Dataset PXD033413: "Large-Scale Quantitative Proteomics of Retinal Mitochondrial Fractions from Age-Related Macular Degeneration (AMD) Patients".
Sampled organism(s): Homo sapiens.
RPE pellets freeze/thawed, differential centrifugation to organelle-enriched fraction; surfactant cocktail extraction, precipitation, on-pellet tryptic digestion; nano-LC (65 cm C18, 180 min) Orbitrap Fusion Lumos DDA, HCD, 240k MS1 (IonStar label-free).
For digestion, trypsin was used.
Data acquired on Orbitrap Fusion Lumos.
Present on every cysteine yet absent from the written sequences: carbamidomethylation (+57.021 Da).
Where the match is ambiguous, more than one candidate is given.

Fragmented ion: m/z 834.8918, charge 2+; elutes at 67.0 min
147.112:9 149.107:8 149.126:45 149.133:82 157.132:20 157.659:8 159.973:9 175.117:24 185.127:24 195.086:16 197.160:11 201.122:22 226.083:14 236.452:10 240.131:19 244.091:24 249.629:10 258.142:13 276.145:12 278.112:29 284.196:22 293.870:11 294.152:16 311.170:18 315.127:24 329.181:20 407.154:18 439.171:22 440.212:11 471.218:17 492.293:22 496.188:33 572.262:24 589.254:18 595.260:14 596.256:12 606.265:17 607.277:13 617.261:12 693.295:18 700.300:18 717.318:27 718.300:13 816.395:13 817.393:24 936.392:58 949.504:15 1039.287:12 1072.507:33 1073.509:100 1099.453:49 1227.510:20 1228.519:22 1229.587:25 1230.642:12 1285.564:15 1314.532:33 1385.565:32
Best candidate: ALVASQYGWSGNMER, very strong, 99%
Mods: none
Elemental formula: C72H109N21O23S
Monoisotopic mass: 1667.7726 Da
Error: -2.1 ppm
Share of listed intensity explained: 29%
Cleavages seen: 9 of 14
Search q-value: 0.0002
Measured neutral mass: 1667.769 Da
Peptide ends: one end was not made by the enzyme
Order not fixed by the main ion series: A1-L2, G8-W9, G11-E14
Interpreted peaks:
- 157.13: a2
- 175.12: y1
- 185.13: b2
- 240.13: int. VAS-H2O
- 258.14: int. VAS
- 284.20: b3
- 606.27: y5
- 693.30: y6
- 936.39: y8
- 1099.45: y9
- 1227.51: y10
- 1228.52: y10 M+1
- 1314.53: y11
- 1385.57: y12